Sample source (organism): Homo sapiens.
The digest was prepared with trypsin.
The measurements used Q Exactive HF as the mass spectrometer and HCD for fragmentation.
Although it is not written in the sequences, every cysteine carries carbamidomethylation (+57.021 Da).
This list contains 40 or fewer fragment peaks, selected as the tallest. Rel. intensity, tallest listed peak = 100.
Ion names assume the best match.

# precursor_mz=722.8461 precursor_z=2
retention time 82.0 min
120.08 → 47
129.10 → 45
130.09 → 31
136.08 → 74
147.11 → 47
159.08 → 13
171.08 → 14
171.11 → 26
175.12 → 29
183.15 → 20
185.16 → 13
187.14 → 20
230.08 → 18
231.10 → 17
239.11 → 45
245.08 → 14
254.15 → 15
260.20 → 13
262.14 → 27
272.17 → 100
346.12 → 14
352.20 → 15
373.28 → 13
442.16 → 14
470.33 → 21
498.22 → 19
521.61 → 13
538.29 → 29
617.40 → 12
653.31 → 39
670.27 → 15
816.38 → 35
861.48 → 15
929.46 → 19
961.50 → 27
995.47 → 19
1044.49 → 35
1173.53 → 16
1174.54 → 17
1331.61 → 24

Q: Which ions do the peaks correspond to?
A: 147.11 y(1), 262.14 y(2), 538.29 y(4), 653.31 y(5), 816.38 y(6), 929.46 y(7), 1044.49 y(8), 1173.53 y(9), 1331.61 y(11), 171.11 b(2), 129.10 y(1)-H2O, 130.09 y(1)-NH3, 254.15 b(3)-H2O, 498.22 b(5)-H2O, 159.08 int(GT), 231.10 int(TE), 245.08 int(ED), 346.12 int(TED), 442.16 int(YDY), 136.08 imm Y, 1174.54 y(9) isotope

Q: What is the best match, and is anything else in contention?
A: LGTEDLYDYIDK - 99%

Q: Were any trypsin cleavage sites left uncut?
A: No missed sites.

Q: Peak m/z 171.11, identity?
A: That peak, m/z 171.11, is b(2): the first 2 residues (LG), charge 1+.